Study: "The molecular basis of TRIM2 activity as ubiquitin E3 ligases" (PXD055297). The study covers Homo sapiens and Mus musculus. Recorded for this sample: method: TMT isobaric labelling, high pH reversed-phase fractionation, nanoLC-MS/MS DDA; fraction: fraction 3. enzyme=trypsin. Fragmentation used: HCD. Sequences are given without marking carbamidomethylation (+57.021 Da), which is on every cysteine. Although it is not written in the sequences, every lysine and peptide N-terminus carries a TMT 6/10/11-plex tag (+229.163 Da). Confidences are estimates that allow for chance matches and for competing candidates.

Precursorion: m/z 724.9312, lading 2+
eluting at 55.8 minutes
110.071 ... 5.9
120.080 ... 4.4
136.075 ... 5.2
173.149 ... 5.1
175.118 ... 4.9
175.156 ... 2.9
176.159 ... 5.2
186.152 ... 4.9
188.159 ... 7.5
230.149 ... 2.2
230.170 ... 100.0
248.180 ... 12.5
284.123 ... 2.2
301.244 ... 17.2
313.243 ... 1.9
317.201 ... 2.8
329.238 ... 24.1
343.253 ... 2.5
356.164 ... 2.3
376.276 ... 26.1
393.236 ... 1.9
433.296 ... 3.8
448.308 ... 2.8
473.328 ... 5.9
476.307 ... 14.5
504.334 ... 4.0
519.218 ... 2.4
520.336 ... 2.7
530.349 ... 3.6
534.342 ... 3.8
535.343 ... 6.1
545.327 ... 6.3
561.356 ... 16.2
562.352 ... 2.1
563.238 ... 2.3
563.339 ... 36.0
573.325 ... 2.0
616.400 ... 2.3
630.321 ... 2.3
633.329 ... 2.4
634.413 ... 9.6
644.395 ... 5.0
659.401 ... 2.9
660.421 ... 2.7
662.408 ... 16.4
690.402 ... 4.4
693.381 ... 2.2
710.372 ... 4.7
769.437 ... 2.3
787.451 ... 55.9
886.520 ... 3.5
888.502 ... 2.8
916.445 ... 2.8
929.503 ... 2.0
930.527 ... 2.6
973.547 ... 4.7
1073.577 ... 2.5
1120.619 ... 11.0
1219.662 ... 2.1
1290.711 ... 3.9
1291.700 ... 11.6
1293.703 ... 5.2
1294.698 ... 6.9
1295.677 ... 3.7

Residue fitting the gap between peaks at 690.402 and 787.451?
The residue mass of proline (P) is 97.053, which matches the gap of 97.049.

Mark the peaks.
376.276: y1; 504.334: y2; 561.356: y3; 690.402: y4; 787.451: y5; 886.520: y6; 973.547: y7; 1120.619: y8; 329.238: b1; 476.307: b2; 563.339: b3; 662.408: b4; 888.502: b6; 1073.577: b8; 769.437: y5-H2O; 545.327: b3-H2O; 644.395: b4-H2O; 301.244: a1; 448.308: a2; 535.343: a3; 634.413: a4; 284.123: int(PEG); 120.080: imm(F); 230.170: tag ion

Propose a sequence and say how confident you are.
{"VFSVPEGQK": "confident"}